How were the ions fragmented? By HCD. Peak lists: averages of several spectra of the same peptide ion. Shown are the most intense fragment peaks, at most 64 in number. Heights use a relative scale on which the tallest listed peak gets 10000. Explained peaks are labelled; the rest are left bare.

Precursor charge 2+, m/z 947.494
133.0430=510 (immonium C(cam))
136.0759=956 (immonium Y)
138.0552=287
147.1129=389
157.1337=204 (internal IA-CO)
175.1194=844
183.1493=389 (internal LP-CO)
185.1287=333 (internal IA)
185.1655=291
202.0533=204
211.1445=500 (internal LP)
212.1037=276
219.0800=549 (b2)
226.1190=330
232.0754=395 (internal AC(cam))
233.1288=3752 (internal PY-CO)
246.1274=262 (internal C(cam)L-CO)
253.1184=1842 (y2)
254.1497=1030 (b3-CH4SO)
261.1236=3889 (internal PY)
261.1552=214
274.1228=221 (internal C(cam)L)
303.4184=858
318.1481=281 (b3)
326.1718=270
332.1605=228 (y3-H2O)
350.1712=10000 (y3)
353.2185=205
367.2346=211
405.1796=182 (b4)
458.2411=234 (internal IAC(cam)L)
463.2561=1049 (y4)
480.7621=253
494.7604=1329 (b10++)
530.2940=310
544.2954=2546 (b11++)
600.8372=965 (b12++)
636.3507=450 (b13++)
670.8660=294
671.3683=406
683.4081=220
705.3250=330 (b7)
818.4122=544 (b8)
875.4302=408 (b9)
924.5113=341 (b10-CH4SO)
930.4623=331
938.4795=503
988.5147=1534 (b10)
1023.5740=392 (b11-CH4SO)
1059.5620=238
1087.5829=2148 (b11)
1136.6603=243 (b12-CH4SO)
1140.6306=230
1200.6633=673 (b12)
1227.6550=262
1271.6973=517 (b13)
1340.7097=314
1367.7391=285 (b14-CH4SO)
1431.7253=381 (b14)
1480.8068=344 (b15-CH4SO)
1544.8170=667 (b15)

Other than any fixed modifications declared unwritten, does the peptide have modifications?
Yes. What should be reported: oxidation on M2 and carbamidomethylation on C14.

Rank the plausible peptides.
AM(ox)VSKGDLGLVIAC(cam)LPYA, 0.99

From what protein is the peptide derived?
Large ribosomal subunit protein bL35 (rpmI, P0A7Q1), residues 48 to 65.

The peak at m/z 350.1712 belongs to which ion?
The ion at m/z 350.1712 is y3, corresponding to the last 3 residues (PYA), charge 1+.

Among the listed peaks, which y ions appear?
y2, y3 and y4.